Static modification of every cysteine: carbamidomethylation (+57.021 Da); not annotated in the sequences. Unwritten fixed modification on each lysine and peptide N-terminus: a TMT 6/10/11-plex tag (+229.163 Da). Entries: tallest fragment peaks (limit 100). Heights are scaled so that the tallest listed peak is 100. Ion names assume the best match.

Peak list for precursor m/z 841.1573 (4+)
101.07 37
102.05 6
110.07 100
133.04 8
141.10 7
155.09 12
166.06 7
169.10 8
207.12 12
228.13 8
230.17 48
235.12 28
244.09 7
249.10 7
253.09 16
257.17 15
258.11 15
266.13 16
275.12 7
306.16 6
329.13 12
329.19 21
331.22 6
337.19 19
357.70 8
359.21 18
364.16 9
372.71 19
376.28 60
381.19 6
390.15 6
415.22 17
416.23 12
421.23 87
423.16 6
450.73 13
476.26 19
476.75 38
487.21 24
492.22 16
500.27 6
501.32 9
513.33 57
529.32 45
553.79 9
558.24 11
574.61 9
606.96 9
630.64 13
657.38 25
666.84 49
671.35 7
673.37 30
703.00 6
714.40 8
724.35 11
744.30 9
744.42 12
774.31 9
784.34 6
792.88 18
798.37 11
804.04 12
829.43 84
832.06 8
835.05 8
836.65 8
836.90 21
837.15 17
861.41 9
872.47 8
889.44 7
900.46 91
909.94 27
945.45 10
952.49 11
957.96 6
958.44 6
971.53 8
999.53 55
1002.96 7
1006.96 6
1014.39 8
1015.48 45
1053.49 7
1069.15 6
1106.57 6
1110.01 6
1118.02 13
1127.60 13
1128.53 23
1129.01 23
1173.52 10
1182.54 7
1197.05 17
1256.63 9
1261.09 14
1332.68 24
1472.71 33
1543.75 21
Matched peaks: imm H at 110.07 | b7 at 900.46 | y5²⁺ at 421.23 | b6 at 829.43 | y1 at 376.28 | y2 at 513.33 | b8 at 999.53 | y9²⁺ at 666.84 | whole tag at 230.17 | b3 at 529.32 | b17²⁺ at 1015.48 | y6-NH3²⁺ at 476.75 | imm Q at 101.07 | b12 at 1472.71 | y3 at 673.37 | int(PH) at 235.12 | y13²⁺ at 909.94 | b4 at 657.38 | int(PHHD) at 487.21 | y9 at 1332.68 | b19²⁺ at 1128.53 | b13 at 1543.75 | precursor-NH3⁴⁺ at 836.90 | y3²⁺ at 337.19 | y4²⁺ at 372.71 | y11²⁺ at 792.88 | b1 at 359.21 | precursor-NH3⁴⁺ iso1 at 837.15 | b20²⁺ at 1197.05 | int(HQ) at 266.13 | int(PEHQ) at 492.22 | int(HD) at 253.09 | y2²⁺ at 257.17 | int(QE) at 258.11 | b21²⁺ at 1261.09 | y17²⁺ at 1118.02 | b9 at 1127.60 | y14³⁺ at 630.64 | b2 at 416.23 | int(PH-CO) at 207.12 | int(PAC) at 329.13 | y6-NH3 at 952.49 | b20³⁺ at 798.37 | y10²⁺ at 724.35 | y18-NH3²⁺ at 1173.52 | y14²⁺ at 945.45 | int(PEH) at 364.16 | y12³⁺ at 574.61 | b10 at 1256.63 | a3 at 501.32 | y13³⁺ at 606.96 | y12²⁺ at 861.41 | y7²⁺ at 553.79 | int(AP) at 169.10 | a7 at 872.47 | precursor-H2O⁴⁺ at 836.65 | b5 at 714.40 | imm C(cam) at 133.04 | int(VQ) at 228.13 | y16²⁺ at 1053.49 | b15²⁺ at 889.44 | int(GDA) at 244.09 | int(AP-CO) at 141.10 | y15²⁺ at 1002.96 | int(HH) at 275.12 | imm E at 102.05 | int(APH) at 306.16 | int(HHD) at 390.15 | y7 at 1106.57 | b17-NH3²⁺ at 1006.96 | a1 at 331.22 | b16²⁺ at 957.96
Proposed sequence: EGLQGDAVQETDAPHHDPEHQPACHK [0.99]
Modified residues: only the fixed ones | Formula: C136[13C]8H219N41[15N]2O48S | Monoisotopic mass: 3360.5947 Da | Mass error: +1.6 ppm | Matched intensity: 85% | Precursor neutral mass: 3360.600 Da | Specificity: one end was not made by the enzyme

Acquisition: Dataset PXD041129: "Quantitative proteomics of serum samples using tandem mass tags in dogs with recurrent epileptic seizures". The sample comes from Canis lupus. Serum proteomes of dogs were compared across four groups: healthy controls, idiopathic epilepsy with antiepileptic medication, idiopathic epilepsy without medication, and structural epilepsy. Samples were labeled with TMT six-plex and pooled with an internal standard. Recorded for this sample: material: serum. Digestion of the proteins employed trypsin. For these measurements the instrument was Q Exactive.